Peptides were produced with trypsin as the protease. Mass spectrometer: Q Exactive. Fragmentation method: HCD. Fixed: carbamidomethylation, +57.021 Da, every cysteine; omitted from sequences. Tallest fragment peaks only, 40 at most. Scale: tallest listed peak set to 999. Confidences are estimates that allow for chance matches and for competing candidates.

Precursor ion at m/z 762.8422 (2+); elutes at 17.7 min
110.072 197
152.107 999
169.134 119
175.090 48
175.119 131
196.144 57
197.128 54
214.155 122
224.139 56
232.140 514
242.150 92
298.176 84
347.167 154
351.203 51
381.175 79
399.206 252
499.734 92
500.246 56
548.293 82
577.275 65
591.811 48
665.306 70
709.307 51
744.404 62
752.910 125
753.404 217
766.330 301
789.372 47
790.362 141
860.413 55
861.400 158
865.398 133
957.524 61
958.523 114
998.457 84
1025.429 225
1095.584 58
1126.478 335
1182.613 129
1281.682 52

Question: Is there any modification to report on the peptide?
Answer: Yes (crotonylation on K3).

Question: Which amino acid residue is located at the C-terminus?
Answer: Arginine (R)

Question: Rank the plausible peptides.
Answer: MAK[Crotonyl]TCVGSTWCR
Match confidence: 0.99
Close rivals: none close

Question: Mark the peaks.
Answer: a2 (175.090), y1 (175.119), b3 (399.206), y5 (709.307), y6 (766.330), y7 (865.398), y8 (1025.429), y9 (1126.478)

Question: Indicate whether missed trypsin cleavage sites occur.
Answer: None.

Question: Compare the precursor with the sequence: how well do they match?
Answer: Calc. m/z 762.8414, error +1.0 ppm.